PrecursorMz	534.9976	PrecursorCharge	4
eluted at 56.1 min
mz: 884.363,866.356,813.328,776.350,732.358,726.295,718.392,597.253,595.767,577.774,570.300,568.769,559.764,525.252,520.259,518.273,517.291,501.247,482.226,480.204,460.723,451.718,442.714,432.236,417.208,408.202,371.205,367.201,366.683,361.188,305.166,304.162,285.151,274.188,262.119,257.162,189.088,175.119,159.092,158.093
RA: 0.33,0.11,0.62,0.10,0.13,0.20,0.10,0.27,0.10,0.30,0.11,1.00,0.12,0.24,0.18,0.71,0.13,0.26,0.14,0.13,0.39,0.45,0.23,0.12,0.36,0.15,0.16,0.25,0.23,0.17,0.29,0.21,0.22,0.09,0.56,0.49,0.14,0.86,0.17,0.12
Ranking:
#1 RGFAHYTSFSVASEDDGYK (confidence 0.99)
PTMs: none; Chemical formula: C95H133N25O32; Error: +3.0 ppm; Backbone bonds with an ion: 12 of 18; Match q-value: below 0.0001; From protein: Microfibril-associated glycoprotein 4-like (mfap4.14, A0A2R8RUH9); Measured neutral mass: 2135.961 Da; Order not shown by the fragments: R1-A4, F9-S10, G17-K19
Assignments:
| m/z | ion |
|---|---|
| 367.201 | y3 |
| 482.226 | y4 |
| 597.253 | y5 |
| 726.295 | y6 |
| 813.328 | y7 |
| 884.363 | y8 |
| 432.236 | b4 |
| 285.151 | b5 2+ |
| 732.358 | b6 |
| 366.683 | b6 2+ |
| 417.208 | b7 2+ |
| 460.723 | b8 2+ |
| 577.774 | b10 2+ |
| 866.356 | y8-H2O |
| 408.202 | b7-H2O 2+ |
| 451.718 | b8-H2O 2+ |
| 525.252 | b9-H2O 2+ |
| 568.769 | b10-H2O 2+ |
| 189.088 | int(TS) |

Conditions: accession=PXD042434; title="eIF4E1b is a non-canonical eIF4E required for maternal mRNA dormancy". The sample was taken from Danio rerio. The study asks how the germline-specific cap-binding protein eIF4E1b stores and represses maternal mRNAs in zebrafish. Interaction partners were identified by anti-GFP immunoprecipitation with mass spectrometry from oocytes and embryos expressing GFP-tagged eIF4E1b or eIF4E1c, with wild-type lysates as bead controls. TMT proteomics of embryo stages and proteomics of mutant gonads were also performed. The sample was digested using trypsin. Spectra were acquired by HCD fragmentation.